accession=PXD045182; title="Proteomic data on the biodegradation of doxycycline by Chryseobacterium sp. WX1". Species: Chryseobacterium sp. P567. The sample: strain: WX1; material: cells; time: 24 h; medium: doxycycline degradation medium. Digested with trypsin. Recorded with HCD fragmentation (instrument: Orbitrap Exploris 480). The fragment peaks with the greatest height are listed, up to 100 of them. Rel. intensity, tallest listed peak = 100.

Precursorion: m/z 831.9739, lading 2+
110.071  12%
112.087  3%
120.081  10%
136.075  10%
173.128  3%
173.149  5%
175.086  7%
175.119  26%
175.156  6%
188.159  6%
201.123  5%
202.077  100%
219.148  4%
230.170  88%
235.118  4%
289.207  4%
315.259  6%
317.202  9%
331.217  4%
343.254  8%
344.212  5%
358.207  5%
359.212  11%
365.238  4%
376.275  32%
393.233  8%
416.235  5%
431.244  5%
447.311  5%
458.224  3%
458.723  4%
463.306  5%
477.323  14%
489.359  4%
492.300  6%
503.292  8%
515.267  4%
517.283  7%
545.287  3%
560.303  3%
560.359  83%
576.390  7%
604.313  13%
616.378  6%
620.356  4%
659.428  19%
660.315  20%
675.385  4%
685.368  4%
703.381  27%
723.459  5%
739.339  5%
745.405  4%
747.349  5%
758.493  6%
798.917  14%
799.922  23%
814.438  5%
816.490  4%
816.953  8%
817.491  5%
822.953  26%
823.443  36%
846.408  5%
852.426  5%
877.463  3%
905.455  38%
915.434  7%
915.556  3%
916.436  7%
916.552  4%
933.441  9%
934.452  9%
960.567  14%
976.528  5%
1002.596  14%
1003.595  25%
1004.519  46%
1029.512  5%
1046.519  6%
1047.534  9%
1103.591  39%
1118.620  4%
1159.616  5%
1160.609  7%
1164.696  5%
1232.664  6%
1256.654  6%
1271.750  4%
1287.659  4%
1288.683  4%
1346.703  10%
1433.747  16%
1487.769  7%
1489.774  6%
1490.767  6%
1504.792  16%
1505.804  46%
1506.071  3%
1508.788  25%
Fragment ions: 376.275 y1 +K(+229.16); 463.306 y2 +S; 560.359 y3 +P; 659.428 y4 +V; 758.493 y5 +V; 960.567 y6 +W(+15.99); 359.212 b1 +(+229.16)-E; 416.235 b2 +G; 517.283 b3 +T; 604.313 b4 +S; 703.381 b5 +V; 905.455 b6 +W(+15.99); 1004.519 b7 +V; 1103.591 b8 +V; 685.368 b5-H2O; 331.217 a1; 675.385 a5; 877.463 a6; 976.528 a7; 230.170 tag ion
Proposed sequence: (+229.16)-EGTSVW(+15.99)VVPSK(+229.16)
Match probability: 0.90
Calculated monoisotopic mass: 1661.9394 Da
Matched intensity: 37%
Measured neutral mass: 1661.933 Da